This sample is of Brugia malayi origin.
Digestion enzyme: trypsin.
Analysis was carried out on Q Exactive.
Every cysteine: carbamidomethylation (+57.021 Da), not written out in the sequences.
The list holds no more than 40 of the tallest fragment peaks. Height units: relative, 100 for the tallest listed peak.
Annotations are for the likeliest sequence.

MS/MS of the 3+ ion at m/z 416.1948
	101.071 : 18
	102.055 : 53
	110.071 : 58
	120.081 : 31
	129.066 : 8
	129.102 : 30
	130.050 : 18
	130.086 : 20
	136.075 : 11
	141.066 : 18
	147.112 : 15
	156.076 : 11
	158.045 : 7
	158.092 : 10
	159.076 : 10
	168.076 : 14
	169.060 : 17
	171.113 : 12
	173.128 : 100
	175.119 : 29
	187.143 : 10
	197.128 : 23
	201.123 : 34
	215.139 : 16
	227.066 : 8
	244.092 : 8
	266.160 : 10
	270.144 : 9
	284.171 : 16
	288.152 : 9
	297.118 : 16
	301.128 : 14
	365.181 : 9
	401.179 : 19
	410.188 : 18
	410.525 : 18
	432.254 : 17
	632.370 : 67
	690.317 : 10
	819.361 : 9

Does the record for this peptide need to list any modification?
No, none to report.

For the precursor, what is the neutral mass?
From (m/z − 1.00728) × 3 we get 1245.563 Da.

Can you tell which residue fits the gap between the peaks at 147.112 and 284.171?
gap=137.059; residue=histidine (H); residue mass=137.059

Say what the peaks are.
101.071 = a(1); 102.055 = imm(E); 110.071 = imm(H); 129.102 = y(1)-H2O; 130.086 = y(1)-NH3; 136.075 = imm(Y); 147.112 = y(1); 158.092 = a(2); 168.076 = b(2)-H2O; 169.060 = b(2)-NH3; 266.160 = y(2)-H2O; 284.171 = y(2); 288.152 = y(4)(2+); 297.118 = b(3)-H2O; 401.179 = y(6)-H2O(2+); 410.188 = y(6)(2+); 690.317 = y(5); 819.361 = y(6)

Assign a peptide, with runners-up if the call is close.
QGEIEDQYHK [99%]

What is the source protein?
BMA-SPC-1 (Bma-spc-1, A0A0H5S2L4), residues 1061 to 1070.